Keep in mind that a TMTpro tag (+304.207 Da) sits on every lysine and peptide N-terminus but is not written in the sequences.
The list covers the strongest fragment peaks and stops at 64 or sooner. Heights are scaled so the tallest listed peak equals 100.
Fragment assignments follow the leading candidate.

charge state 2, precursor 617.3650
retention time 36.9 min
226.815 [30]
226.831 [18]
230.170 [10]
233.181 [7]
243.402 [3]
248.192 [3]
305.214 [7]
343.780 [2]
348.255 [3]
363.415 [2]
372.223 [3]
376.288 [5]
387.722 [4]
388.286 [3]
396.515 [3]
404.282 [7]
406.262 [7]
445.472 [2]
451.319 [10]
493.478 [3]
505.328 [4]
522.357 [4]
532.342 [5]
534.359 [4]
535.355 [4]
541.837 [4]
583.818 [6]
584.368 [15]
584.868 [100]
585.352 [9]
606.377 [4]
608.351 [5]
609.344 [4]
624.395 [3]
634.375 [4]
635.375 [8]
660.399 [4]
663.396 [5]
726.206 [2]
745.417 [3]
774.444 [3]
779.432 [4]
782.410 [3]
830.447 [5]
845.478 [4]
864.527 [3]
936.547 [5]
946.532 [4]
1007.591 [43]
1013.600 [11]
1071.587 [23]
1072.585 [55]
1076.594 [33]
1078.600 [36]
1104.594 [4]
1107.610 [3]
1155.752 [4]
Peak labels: 830.45 = y7, 404.28 = b1 +V, 532.34 = b2 +Q, 660.40 = b3 +Q, 774.44 = b4 +N, 845.48 = b5 +A, 946.53 = b6 +T, 372.22 = y3-NH3, 376.29 = a1, 305.21 = whole tag
First choice: VQQNATLR
Estimated confidence: 0.90
Other candidates: none
Modifications: only the fixed ones | Elemental formula: C46[13C]7H93N15[15N]2O16 | Theoretical neutral mass: 1232.7162 Da | Mass error: -0.6 ppm | Intensity explained: 8% | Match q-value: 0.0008 | Species: Bdellovibrio bacteriovorus | Observed mass: 1232.715 Da

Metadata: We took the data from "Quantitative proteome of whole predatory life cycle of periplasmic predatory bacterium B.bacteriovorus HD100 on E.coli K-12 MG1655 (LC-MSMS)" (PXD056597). The biological source of the sample is Bdellovibrio bacteriovorus HD100. Sample conditions: strain: HD100 and K-12 MG1655; material: cell pellet; genotype: wild type; medium: Ca/HEPES buffer. Proteolysis was carried out with trypsin. Instrument | Orbitrap Fusion Lumos.